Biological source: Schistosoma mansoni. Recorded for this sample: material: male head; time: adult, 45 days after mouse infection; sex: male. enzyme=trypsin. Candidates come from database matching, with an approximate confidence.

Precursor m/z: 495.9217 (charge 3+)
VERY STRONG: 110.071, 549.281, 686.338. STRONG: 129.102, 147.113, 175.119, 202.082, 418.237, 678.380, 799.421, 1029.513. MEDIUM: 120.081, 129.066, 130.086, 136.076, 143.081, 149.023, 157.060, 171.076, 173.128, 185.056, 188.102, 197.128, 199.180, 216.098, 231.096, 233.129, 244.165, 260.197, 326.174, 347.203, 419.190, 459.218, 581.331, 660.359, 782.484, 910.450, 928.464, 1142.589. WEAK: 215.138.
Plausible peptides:
1. NTQLTELHMAATR 0.99
Share of listed intensity explained: 53% | Bonds covered: 10 of 12 | Neutral mass: 1484.743 Da | Residues whose order the peaks leave open: N1-T2, A11-T12
Fragment ions: 110.071 H immonium | 143.081 int AA | 175.119 y1 | 188.102 a2 | 197.128 int LT-H2O | 215.138 int LT | 216.098 b2 | 231.096 int TE | 347.203 y3 | 418.237 y4 | 549.281 y5 | 686.338 y6 | 799.421 y7 | 910.450 y8-H2O | 928.464 y8 | 1029.513 y9 | 1142.589 y10